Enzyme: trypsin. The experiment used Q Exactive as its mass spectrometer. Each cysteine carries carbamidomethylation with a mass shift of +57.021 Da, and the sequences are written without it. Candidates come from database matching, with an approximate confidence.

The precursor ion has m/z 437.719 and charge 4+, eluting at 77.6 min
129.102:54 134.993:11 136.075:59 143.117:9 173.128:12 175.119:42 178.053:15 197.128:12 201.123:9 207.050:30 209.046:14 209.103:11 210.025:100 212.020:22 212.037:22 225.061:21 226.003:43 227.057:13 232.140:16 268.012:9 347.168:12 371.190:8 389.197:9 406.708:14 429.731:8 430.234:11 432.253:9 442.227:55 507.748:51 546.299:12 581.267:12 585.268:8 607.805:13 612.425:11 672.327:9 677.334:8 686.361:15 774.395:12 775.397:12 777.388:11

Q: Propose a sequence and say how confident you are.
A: QLYESLMAAHASRDR
Conf.: 99%

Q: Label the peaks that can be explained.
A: {"136.075": "imm(Y)", "442.227": "y8(2+)", "507.748": "y9(2+)", "175.119": "y1", "406.708": "y7(2+)", "607.805": "y11(2+)", "672.327": "y12(2+)", "371.190": "y6(2+)"}
Further peaks fit a co-eluting peptide: HAGHTLLQIPMGGKER (4+), giving b2 209.103, y3 432.253, y5 546.299, y6 677.334, y7 774.395